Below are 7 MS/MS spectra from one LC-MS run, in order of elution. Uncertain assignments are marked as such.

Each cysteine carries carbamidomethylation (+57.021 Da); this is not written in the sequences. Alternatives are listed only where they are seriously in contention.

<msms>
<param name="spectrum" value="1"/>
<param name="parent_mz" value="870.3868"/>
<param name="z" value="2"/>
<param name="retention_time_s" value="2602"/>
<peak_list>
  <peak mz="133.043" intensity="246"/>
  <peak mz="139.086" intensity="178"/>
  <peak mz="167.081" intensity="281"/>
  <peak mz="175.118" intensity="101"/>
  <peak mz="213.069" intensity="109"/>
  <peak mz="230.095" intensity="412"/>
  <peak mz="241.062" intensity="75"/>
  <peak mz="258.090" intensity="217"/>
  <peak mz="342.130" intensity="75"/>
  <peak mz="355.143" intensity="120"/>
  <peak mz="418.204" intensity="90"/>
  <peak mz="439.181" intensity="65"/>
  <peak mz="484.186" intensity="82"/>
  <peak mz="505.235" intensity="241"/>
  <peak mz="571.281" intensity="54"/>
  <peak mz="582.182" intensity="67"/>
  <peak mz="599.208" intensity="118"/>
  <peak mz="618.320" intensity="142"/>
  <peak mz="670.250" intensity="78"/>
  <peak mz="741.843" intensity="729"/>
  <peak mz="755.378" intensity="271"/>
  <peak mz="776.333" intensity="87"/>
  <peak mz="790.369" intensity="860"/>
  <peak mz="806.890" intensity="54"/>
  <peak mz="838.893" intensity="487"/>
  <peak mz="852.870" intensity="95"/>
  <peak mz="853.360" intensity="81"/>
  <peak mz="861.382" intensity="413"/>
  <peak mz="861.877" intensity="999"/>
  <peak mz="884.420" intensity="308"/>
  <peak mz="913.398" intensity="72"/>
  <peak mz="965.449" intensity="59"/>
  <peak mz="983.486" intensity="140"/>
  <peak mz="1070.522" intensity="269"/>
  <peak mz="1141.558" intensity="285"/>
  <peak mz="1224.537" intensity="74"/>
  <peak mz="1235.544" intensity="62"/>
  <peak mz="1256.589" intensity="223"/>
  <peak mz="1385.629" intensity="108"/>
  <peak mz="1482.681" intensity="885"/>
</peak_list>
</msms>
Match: CPPEDASVEHLSGGER
Probability: 0.99
Monoisotopic mass: 1738.7581 Da; Mass error: +0.6 ppm; Intensity explained: 82%; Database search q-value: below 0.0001
Matched peaks: a1 (133.043), y1 (175.118), a2 (230.095), b2 (258.090), int PED (342.130), b3 (355.143), y4 (418.204), int PPED (439.181), b4 (484.186), y5 (505.235), y11(2+) (571.281), b5 (599.208), y6 (618.320), b6 (670.250), y14(2+) (741.843), y7 (755.378), y15(2+) (790.369), precursor-H2O(2+) (861.382), precursor-NH3(2+) (861.877), y8 (884.420), y9 (983.486), y10 (1070.522), y11 (1141.558), b11 (1235.544), y12 (1256.589), y13 (1385.629), y14 (1482.681)
Probably co-isolated: GVVM[Oxidation]NPVDHPM[Oxidation]GGGEGR (2+, m/z 870.89): y8 (776.333), y9 (913.398), b9 (965.449), y12 (1224.537)

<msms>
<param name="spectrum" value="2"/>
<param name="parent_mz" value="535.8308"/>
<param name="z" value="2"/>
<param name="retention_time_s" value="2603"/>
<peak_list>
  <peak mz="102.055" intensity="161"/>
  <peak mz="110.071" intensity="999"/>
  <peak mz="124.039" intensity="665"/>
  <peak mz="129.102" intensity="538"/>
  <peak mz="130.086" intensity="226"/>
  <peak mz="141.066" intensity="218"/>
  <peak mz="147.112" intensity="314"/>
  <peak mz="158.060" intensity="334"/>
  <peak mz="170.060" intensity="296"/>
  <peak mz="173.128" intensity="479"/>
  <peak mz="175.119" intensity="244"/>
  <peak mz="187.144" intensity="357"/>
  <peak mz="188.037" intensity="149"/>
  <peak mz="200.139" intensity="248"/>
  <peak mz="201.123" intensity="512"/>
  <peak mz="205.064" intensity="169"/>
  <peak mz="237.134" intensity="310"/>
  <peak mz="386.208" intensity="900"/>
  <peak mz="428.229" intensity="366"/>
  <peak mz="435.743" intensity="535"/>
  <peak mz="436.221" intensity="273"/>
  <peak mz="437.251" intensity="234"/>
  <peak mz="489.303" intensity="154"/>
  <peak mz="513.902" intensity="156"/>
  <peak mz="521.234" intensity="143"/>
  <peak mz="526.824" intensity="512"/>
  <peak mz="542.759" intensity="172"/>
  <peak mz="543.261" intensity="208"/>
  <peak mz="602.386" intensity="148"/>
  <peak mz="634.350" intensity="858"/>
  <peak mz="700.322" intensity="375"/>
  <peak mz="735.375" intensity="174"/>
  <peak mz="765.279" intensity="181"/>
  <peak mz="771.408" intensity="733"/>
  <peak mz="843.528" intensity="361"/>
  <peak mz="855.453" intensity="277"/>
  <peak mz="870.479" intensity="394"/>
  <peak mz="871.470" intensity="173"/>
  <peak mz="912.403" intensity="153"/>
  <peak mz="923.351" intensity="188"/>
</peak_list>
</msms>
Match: QVGALIVKDK
Probability: 0.65
Next best: QVGALLVKDK, probability 0.20
I/L variants: identical fragment masses.
Matched peaks, assuming the first: y1-H2O (129.102), y1-NH3 (130.086), y1 (147.112), a2 (200.139), y4 (489.303), precursor-H2O(2+) (526.824), y5 (602.386), y8 (843.528)

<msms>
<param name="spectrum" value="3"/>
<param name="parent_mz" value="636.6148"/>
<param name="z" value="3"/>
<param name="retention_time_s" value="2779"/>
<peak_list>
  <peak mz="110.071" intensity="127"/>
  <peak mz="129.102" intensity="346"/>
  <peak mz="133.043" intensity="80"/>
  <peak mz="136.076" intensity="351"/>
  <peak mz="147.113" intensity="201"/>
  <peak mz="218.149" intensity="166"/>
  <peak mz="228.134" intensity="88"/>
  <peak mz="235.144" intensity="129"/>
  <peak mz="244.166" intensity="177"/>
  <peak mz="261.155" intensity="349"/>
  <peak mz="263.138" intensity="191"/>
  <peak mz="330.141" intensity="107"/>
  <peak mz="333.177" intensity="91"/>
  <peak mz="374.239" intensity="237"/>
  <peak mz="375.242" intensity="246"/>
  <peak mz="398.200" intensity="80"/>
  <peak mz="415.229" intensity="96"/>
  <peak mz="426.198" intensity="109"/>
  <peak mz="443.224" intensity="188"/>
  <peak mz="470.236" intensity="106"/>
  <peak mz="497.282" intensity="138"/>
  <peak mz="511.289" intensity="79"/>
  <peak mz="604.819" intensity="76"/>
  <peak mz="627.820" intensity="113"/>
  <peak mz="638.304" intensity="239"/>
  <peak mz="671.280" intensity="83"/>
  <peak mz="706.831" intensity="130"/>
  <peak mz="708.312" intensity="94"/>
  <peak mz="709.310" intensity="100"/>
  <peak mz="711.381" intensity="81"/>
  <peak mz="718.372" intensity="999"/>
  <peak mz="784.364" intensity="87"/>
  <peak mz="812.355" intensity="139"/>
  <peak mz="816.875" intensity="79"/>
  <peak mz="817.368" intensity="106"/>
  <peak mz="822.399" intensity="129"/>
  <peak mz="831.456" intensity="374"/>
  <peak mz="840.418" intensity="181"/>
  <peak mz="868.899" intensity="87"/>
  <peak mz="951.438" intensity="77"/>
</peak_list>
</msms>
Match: AGM[Oxidation]GYCGAGNIEQLHDAK
Probability: 0.90
Monoisotopic mass: 1906.8302 Da; Mass error: -4.0 ppm; Intensity explained: 28%; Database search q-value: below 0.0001
Matched peaks: immonium H (110.071), y1-H2O (129.102), immonium C(cam) (133.043), immonium Y (136.076), y1 (147.113), y2 (218.149), y3 (333.177), y4 (470.236), y13(2+) (706.831), y6 (711.381), y15(2+) (816.875), y7 (840.418)

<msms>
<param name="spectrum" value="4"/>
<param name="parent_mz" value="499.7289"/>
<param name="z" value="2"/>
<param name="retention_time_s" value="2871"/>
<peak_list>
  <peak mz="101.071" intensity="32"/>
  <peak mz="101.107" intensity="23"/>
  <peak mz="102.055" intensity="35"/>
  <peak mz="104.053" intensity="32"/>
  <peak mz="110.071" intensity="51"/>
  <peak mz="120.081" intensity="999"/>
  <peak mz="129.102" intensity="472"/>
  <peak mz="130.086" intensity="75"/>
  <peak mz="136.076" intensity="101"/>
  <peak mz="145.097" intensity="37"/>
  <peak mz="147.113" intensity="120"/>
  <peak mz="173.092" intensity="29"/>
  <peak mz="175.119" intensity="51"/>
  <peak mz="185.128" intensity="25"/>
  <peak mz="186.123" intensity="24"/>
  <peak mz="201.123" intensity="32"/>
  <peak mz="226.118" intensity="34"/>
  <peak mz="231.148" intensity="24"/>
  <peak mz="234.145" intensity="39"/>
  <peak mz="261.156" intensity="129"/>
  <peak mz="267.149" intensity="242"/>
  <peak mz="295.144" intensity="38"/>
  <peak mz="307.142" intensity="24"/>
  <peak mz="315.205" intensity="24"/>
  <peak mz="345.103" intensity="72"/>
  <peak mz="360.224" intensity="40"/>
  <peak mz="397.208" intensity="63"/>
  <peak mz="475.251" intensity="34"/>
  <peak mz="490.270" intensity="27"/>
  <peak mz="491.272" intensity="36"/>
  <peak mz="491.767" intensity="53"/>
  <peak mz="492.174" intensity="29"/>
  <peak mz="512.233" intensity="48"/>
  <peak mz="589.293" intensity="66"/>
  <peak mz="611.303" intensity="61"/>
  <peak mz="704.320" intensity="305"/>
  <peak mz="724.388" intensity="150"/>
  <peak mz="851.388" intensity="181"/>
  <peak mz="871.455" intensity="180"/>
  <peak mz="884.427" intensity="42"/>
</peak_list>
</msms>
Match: FFDNDVNK
Probability: 0.90
Monoisotopic mass: 997.4505 Da; Mass error: -7.3 ppm; Intensity explained: 69%; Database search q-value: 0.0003
Matched peaks: immonium K (101.107), immonium F (120.081), y1-H2O (129.102), y1-NH3 (130.086), y1 (147.113), y2 (261.156), a2 (267.149), b2 (295.144), int DND (345.103), y3 (360.224), y4 (475.251), int FDND (492.174), y5 (589.293), y6 (704.320), y7 (851.388)
Probably co-isolated: KFLVDYSK (2+, m/z 500.28): y2 (234.145), y3 (397.208), y4 (512.233), y5 (611.303), y6 (724.388), y7 (871.455)

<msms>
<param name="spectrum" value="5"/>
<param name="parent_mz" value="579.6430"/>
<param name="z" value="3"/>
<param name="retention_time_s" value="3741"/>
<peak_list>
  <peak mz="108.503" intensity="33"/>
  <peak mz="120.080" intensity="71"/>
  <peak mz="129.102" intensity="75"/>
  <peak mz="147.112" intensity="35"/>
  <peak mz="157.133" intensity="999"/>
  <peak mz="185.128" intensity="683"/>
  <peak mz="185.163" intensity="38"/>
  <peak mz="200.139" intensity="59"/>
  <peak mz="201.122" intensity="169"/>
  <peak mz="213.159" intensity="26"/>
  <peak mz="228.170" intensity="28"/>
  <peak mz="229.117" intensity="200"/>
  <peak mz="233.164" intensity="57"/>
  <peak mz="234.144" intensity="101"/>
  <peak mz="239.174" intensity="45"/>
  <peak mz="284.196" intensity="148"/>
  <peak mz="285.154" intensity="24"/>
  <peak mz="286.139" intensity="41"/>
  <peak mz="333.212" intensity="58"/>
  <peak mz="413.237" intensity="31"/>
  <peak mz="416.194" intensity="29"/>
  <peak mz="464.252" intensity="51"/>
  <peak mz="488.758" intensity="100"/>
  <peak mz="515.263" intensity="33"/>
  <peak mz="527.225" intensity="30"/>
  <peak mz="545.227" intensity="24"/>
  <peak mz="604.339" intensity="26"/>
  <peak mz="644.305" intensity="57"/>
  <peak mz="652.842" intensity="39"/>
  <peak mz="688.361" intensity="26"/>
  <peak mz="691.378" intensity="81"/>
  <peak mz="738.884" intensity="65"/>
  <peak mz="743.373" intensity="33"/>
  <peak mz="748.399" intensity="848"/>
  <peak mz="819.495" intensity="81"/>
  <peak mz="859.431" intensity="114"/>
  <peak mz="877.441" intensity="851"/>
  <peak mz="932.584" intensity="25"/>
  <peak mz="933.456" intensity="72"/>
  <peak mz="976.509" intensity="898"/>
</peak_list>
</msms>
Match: FLTAGSVDDGKSTLIGR
Probability: 0.60
Matched peaks: immonium F (120.080), a2 (233.164), y13(2+) (652.842), y14(2+) (688.361), y15(2+) (738.884)

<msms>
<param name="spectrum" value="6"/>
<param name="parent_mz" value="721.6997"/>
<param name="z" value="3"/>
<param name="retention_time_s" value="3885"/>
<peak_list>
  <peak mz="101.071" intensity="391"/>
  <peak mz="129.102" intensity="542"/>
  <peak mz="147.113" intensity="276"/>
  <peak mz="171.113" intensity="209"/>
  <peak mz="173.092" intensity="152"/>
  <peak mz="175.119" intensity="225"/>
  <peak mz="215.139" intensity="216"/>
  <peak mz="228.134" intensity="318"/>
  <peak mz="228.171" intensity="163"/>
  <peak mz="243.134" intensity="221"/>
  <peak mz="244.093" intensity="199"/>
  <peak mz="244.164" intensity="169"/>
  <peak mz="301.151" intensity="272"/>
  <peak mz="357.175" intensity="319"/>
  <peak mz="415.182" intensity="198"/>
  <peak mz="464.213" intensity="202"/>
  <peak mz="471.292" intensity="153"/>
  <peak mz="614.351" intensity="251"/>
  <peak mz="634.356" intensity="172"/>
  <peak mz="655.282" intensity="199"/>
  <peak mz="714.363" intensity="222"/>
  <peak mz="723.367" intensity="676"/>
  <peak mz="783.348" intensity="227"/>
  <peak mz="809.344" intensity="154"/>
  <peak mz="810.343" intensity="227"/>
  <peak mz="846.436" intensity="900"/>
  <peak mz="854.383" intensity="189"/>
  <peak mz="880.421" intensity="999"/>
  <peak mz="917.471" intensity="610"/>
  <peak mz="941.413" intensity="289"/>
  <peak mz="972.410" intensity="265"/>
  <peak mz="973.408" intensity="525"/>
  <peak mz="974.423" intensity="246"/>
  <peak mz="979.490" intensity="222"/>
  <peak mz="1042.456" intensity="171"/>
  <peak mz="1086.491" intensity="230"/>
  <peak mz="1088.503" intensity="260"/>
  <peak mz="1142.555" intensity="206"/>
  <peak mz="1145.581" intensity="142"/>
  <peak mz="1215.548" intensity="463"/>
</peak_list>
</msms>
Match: VKVPGNALVNETSAQMDAYR
Probability: 0.90
Monoisotopic mass: 2162.0790 Da; Mass error: -0.8 ppm; Intensity explained: 15%; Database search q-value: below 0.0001
Matched peaks: immonium Q (101.071), y1 (175.119), b2 (228.171), y5 (655.282), y6 (783.348), y7 (854.383), y8 (941.413), y9 (1042.456)

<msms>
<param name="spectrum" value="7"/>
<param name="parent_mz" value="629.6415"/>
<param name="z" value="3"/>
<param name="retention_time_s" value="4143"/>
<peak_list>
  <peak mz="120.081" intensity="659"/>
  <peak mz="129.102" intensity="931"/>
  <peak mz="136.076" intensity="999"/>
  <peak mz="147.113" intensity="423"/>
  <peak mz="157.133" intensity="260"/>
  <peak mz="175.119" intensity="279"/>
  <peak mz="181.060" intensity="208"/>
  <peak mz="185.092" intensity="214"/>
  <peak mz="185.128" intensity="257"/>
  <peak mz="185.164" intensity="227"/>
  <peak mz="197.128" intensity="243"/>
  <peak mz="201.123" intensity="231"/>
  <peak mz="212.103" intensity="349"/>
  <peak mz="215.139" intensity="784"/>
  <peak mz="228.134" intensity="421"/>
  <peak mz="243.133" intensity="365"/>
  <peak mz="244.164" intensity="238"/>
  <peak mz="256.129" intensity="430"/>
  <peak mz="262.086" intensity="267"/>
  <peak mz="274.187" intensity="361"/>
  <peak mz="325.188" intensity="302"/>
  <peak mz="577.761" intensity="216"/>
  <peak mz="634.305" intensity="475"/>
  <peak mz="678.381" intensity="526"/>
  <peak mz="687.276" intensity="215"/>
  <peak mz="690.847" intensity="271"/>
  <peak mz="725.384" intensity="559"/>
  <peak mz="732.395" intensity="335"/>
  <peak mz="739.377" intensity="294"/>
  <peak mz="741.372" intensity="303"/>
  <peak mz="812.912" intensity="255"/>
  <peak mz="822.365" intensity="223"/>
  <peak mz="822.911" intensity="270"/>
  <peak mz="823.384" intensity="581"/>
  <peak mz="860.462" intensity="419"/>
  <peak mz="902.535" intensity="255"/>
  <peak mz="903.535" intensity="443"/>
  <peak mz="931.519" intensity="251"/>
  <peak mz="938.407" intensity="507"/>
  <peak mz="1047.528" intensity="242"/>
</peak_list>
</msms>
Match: ELYTIIADHSHTPFDK
Probability: 0.90
Monoisotopic mass: 1885.9210 Da; Mass error: -9.7 ppm; Intensity explained: 36%; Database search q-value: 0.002
Matched peaks: immonium F (120.081), y1-H2O (129.102), immonium Y (136.076), y1 (147.113), a2 (215.139), b2 (243.133), y10(2+) (577.761), y11(2+) (634.305), y12(2+) (690.847), y13(2+) (741.372)

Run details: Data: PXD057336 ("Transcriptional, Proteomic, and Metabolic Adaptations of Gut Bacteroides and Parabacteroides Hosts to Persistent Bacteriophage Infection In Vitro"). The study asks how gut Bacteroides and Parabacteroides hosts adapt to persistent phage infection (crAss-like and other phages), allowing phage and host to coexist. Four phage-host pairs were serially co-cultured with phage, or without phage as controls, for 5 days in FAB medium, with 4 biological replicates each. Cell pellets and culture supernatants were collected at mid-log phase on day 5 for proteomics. Enzyme: trypsin. Mass spectrometer Orbitrap Exploris 480, fragmentation HCD.